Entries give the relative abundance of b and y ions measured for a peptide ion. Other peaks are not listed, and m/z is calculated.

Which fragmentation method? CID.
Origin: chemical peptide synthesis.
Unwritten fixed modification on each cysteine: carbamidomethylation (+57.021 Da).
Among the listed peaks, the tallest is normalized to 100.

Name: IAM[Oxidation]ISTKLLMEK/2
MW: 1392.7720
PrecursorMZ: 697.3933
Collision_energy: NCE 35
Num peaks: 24
276.155 10 y2
332.164 30 b3
381.215 7 b7++
407.196 23 y3
437.757 10 b8++
445.248 10 b4
475.273 10 y8++
494.299 7 b9++
520.280 37 y4
532.280 23 b5
559.819 13 b10++
605.333 100 y10++
624.341 20 b11++
633.364 63 y5
640.851 47 y11++
761.459 20 y6
862.507 27 y7
874.507 23 b8
949.539 70 y8
987.591 20 b9
1062.623 40 y9
1118.631 17 b10
1209.658 7 y10
1247.674 17 b11

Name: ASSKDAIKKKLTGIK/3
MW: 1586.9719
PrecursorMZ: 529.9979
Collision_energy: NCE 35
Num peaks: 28
159.076 1 b2
260.197 1 y2
317.218 3 y3
330.226 2 y6++
374.203 4 b4
394.274 16 y7++
401.227 1 b8++
418.266 11 y4
458.321 8 y8++
465.274 10 b9++
489.230 17 b5
514.863 13 y9++
550.382 28 y10++
560.267 5 b6
585.864 8 b11++
607.895 28 y11++
636.388 5 b12++
659.445 34 y6
664.898 7 b13++
671.943 22 y12++
673.352 24 b7
715.459 75 y13++
721.440 100 b14++
758.975 16 y14++
787.540 20 y7
801.446 10 b8
915.635 4 y8
929.541 2 b9

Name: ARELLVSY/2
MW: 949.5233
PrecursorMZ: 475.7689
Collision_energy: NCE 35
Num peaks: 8
182.081 26 y1
269.113 77 y2
368.182 13 y3
385.232 8 b7++
470.272 3 b4
583.356 20 b5
682.425 100 b6
769.457 37 b7

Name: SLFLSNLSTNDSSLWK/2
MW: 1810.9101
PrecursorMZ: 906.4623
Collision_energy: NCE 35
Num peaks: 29
333.192 11 y2
348.192 7 b3
446.276 6 y3
461.276 4 b4
533.308 9 y4
548.308 3 b5
575.791 3 y10++
620.340 8 y5
662.351 5 b6
676.328 1 y12++
732.870 9 y13++
735.367 10 y6
775.435 35 b7
806.404 25 y14++
849.410 17 y7
862.467 9 b8
950.458 28 y8
963.515 2 b9
1037.490 100 y9
1077.557 4 b10
1150.574 21 y10
1192.584 6 b11
1264.617 19 y11
1279.616 6 b12
1351.649 29 y12
1366.649 4 b13
1464.733 7 y13
1479.733 10 b14
1665.812 10 b15

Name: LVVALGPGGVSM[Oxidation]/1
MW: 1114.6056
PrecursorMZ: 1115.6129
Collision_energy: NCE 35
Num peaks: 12
496.349 2 b5
553.371 4 b6
563.249 52 y6
620.271 93 y7
707.445 6 b8
733.355 39 y8
764.466 21 b9
804.392 43 y9
863.535 100 b10
903.460 22 y10
950.567 31 b11
1002.529 2 y11

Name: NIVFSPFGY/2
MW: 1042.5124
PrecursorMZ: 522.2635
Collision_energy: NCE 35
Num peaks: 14
182.081 37 y1
228.134 17 b2
239.103 25 y2
327.203 24 b3
386.171 9 y3
474.271 59 b4
483.224 78 y4
561.303 60 b5
570.256 100 y5
658.356 2 b6
717.324 15 y6
805.424 41 b7
816.393 16 y7
862.446 55 b8

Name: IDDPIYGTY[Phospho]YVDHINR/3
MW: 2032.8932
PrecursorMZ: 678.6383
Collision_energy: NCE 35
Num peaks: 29
229.118 7 b2
270.156 2 y4++
289.162 1 y2
327.670 1 y5++
344.145 15 b3
377.204 2 y6++
402.246 2 y3
441.198 3 b4
458.735 1 y7++
539.305 3 y4
554.282 8 b5
580.250 6 y8++
630.774 8 y9++
654.332 10 y5
659.285 70 y10++
717.345 12 b6
740.816 61 y11++
753.400 3 y6
774.367 2 b7
797.359 18 y12++
816.835 2 b13++
845.885 74 y13++
873.377 2 b14++
875.415 2 b8
903.398 100 y14++
916.464 4 y7
930.398 2 b15++
960.912 29 y15++
1317.562 2 y10

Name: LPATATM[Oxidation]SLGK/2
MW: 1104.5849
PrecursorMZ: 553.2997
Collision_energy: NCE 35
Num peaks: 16
204.134 2 y2
211.144 6 b2
282.181 4 b3
383.229 4 b4
404.250 5 y4
448.231 2 y9++
454.266 5 b5
496.758 100 y10++
652.333 18 y6
723.371 18 y7
789.381 1 b8
824.418 22 y8
895.455 30 y9
902.465 2 b9
959.487 3 b10
992.508 5 y10

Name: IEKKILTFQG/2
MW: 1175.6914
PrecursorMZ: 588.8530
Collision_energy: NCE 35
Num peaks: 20
204.098 16 y2
243.134 18 b2
351.166 18 y3
371.229 6 b3
413.773 3 b7++
452.214 17 y4
467.790 100 y8++
487.308 6 b8++
499.324 15 b4
532.311 26 y9++
551.337 75 b9++
565.298 19 y5
612.408 26 b5
678.382 11 y6
725.492 71 b6
806.477 34 y7
826.540 35 b7
934.572 53 y8
973.608 39 b8
1063.615 4 y9